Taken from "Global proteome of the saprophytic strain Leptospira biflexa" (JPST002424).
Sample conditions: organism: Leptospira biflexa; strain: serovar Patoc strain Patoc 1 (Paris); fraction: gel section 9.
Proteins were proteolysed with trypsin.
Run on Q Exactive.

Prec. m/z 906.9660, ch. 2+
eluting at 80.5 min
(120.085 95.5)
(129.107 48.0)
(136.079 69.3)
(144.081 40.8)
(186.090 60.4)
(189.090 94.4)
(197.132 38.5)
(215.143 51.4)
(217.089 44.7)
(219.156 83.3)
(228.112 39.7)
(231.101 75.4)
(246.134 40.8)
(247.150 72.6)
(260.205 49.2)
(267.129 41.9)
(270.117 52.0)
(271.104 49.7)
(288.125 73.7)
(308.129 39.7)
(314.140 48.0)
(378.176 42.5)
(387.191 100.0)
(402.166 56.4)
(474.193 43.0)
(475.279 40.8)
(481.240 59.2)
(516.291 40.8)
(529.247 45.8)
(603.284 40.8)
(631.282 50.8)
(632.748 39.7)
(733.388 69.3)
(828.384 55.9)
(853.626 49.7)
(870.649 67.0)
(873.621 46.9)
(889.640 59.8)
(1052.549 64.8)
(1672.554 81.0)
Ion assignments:
y2 260.205
y6 733.388
y9 1052.549
b2 247.150
b6-NH3 631.282
a1 120.085
a2 219.156
internal VSEA 387.191
internal SEAN 402.166
Assignment: FVSEANLYGVTENEIK
How sure: 90%
Molecular formula: C81H125N19O28
Monoisotopic mass: 1811.8941 Da
Bond coverage: 4 of 15
Precursor neutral mass: 1811.917 Da
Order taken from the database: F1-V2, S3-L7, Y8-V10, T11-E14, I15-K16